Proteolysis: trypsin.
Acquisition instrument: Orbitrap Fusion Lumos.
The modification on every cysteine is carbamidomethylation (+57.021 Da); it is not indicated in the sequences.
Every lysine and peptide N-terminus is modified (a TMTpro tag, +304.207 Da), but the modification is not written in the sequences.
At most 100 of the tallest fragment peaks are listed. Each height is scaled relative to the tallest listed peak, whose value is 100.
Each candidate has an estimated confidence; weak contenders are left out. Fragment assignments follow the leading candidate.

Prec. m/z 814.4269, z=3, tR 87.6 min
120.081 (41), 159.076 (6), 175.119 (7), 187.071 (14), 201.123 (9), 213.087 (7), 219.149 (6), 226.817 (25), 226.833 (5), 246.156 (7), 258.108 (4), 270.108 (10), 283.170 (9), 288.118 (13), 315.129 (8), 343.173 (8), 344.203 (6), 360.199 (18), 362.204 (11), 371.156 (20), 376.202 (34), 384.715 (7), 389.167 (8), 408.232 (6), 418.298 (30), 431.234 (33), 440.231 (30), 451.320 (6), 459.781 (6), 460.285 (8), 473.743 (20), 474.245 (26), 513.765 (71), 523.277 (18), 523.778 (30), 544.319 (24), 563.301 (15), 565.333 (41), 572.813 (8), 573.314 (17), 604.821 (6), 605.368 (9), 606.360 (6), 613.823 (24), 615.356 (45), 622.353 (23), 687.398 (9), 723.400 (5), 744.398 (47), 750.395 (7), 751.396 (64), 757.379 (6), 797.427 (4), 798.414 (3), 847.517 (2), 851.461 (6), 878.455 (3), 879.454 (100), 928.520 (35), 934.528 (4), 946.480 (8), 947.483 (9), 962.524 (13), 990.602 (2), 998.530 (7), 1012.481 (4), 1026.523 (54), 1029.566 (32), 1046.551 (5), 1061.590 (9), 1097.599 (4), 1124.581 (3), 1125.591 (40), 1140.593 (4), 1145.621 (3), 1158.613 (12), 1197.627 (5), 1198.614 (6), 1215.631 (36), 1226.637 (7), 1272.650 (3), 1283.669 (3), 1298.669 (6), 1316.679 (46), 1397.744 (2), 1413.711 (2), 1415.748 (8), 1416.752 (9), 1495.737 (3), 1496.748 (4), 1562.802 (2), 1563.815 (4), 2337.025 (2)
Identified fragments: imm F 120.081, internal TG 159.076, y1+ 175.119, internal GE 187.071, internal VT 201.123, y2+ 246.156, internal EQ 258.108, internal TGE-H2O 270.108, internal TGE 288.118, internal GEQ 315.129, y3-NH3+ 343.173, y3+ 360.199, internal TGET 389.167, b1+ 418.298, y4+ 431.234, y5+ 544.319, b2+ 565.333, y6+ 615.356, b3+ 622.353, b4-CH4SO+ 687.398, a4+ 723.400, y7+ 744.398, b4+ 751.396, y8-H2O+ 797.427, y8-NH3+ 798.414, a5+ 851.461, b5+ 879.454, y9+ 928.520, b6-CH4SO+ 962.524, a6+ 998.530, y19++ 1012.481, b6+ 1026.523, y10+ 1029.566, b7-CH4SO+ 1061.590, a7+ 1097.599, b7+ 1125.591, y11-H2O+ 1140.593, y11+ 1158.613, y12-H2O+ 1197.627, y12-NH3+ 1198.614, y12+ 1215.631, b8+ 1226.637, b9+ 1283.669, y13-H2O+ 1298.669, y13+ 1316.679, y14-H2O+ 1397.744, y14+ 1415.748, y14+ isotope 1416.752, b11-H2O+ 1495.737, b11-H2O+ isotope 1496.748, y15+ 1562.802, y15+ isotope 1563.815
Rank 1: LM[Oxidation]GEQFVTGETIAEALANAR, 99%
Modifications: oxidation on M2
Molecular formula: C99[13C]7H174N26[15N]2O35S
Cleavages seen: 18 of 19
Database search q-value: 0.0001
Neutral mass: 2440.259 Da